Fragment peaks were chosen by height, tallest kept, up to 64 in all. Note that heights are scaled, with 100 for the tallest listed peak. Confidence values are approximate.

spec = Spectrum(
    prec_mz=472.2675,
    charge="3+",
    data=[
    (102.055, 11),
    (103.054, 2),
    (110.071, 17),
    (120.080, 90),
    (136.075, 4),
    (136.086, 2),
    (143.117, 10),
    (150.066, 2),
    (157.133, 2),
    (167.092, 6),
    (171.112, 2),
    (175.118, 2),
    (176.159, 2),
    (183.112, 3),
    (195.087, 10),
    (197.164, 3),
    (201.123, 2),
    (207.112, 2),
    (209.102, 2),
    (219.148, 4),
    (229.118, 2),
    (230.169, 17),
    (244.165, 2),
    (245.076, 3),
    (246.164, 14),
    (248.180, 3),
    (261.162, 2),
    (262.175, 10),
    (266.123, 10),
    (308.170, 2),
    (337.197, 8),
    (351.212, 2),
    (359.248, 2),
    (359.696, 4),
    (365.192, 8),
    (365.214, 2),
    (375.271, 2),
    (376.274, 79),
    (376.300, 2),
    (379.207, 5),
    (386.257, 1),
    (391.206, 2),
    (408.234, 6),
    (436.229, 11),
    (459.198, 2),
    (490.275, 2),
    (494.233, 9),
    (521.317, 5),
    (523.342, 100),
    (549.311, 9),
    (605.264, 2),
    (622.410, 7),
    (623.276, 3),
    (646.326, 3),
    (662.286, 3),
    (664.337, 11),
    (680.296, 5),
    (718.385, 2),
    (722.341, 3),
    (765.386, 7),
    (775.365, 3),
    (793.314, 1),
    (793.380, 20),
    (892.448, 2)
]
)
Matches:
1) GLGHALDEVFK[TMT6plex] - almost certain
PTMs: a TMT 6/10/11-plex tag on K11
Bond coverage: 8 of 10
From protein: VWFA domain-containing protein (NEMVEDRAFT_v1g226014, A8DWJ1)
What each peak is: imm E 102.055 | imm H 110.071 | imm F 120.080 | a2 143.117 | internal GH-CO 167.092 | b2 171.112 | internal GH 195.087 | internal LD-CO 201.123 | internal HA 209.102 | internal LD 229.118 | whole tag 230.169 | internal DE 245.076 | y2++ 262.175 | internal GHA 266.123 | internal LGH 308.170 | a4 337.197 | y1-NH3 359.248 | b4 365.192 | y1 376.274 | internal LGHA 379.207 | a5 408.234 | b5 436.229 | a6 521.317 | y2 523.342 | b6 549.311 | y3 622.410 | b7-H2O 646.326 | b7 664.337 | a8 765.386 | b8-H2O 775.365 | b8 793.380 | b9 892.448

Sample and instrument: Sample organism: Nematostella vectensis. The sample: material: decellularized mesoglea (extracellular matrix). The digest was prepared with trypsin. Instrument = Q Exactive.